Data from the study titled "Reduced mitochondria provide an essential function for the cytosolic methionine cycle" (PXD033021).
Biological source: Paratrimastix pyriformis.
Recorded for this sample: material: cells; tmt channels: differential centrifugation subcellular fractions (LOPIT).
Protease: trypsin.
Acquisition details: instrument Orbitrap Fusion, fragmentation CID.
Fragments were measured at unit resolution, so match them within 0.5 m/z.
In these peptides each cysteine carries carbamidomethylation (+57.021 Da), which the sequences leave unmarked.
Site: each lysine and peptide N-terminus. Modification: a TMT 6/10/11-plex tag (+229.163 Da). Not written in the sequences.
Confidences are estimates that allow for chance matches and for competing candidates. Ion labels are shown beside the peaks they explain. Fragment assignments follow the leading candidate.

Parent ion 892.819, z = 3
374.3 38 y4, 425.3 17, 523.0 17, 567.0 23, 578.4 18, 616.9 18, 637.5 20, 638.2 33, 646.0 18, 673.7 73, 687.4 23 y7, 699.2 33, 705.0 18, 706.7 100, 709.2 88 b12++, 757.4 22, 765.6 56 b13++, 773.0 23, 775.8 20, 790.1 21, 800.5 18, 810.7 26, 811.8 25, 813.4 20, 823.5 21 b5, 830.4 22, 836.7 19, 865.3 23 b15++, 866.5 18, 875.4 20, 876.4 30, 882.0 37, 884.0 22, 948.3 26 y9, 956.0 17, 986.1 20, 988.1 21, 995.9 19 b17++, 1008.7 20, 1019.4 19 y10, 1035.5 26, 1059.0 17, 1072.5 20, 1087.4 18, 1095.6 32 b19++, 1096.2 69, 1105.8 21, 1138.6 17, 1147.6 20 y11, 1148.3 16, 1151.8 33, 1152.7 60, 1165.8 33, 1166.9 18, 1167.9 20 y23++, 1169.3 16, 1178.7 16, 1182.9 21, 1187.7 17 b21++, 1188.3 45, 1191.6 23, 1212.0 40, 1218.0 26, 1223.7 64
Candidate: LM[Oxidation]YVAPALIGAALQACTEALAAGR
Probability correct: 90%
Also possible: none close
Modifications: oxidation on M2 | Theoretical neutral mass: 2675.4342 Da | Share of listed intensity explained: 22% | Backbone bonds with an ion: 10 of 23 | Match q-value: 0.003 | Protein's organism: Paratrimastix pyriformis | Observed mass: 2675.435 Da | Order not shown by the fragments: M2-A5, P6-A12, C16-T17, E18-A19, A22-R24